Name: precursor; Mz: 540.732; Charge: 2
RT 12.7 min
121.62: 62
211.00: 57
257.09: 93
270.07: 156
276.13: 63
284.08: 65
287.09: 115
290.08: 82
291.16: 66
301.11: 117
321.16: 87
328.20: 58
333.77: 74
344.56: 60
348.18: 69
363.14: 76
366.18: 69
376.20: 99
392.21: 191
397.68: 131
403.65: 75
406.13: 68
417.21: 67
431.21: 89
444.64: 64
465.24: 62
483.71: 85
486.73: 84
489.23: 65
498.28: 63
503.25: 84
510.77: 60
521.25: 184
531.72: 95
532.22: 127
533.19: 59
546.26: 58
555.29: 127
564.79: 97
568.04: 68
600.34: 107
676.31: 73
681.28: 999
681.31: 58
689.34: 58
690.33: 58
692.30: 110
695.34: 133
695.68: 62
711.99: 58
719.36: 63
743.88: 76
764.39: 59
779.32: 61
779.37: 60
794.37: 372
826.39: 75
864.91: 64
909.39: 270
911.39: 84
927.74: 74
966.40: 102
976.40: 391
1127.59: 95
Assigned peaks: 291.16: y3 +SGK; 392.21: y4 +T; 521.25: y5 +E; 681.28: y6 +C[+57.0215]; 794.37: y7 +I; 397.68: y7^2+; 909.39: y8 +D; 966.40: y9 +G; 483.71: y9^2+; 287.09: b3 +NGD; 503.25: y5-H2O; 270.07: b3-NH3; 531.72: parent-H2O^2+; 532.22: parent-NH3^2+
ID: NGDIC[+57.0215]ETSGK (confidence 99%)
Modifications: carbamidomethylation on C5 | Formula: C41H69N13O19S | Monoisotopic mass: 1079.4553 Da | Intensity explained: 42% | Cleavages seen: 7 of 9 | Source protein: Survival motor neuron protein (SMN1, Q16637) | Position in protein: 56-65 | Species: Homo sapiens | Observed mass: 1079.449 Da

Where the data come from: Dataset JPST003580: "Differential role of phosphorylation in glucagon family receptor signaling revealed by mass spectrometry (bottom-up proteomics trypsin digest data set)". Sample source (organism): Homo sapiens. Sample conditions: strain: FreeStyle 293-F; material: cells; treatment: GIP (1-42); dose: 1 µM; time: 10 min. Digested with trypsin.